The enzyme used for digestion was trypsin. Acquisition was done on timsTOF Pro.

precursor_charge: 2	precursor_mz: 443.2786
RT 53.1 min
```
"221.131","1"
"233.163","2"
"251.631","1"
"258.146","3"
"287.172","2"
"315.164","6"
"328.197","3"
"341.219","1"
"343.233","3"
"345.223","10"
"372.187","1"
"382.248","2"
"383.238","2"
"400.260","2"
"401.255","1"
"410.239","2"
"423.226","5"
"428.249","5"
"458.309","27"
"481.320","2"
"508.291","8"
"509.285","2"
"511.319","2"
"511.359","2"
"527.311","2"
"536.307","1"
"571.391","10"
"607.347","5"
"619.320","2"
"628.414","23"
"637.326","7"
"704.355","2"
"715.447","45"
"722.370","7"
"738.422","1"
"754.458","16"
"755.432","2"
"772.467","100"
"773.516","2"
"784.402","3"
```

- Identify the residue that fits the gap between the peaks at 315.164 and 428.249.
  Delta = 113.085; match: leucine or isoleucine (L/I) (residue mass 113.084).

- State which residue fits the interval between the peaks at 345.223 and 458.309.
  Measured gap 113.086 versus residue mass 113.084: a match to leucine or isoleucine (L/I).

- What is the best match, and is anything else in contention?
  {"IGSGLIVAR": "99%"}

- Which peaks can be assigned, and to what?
  345.223 y3; 458.309 y4; 571.391 y5; 628.414 y6; 715.447 y7; 772.467 y8; 258.146 b3; 315.164 b4; 428.249 b5; 328.197 y3-NH3; 754.458 y8-H2O; 755.432 y8-NH3; 410.239 b5-H2O; 287.172 a4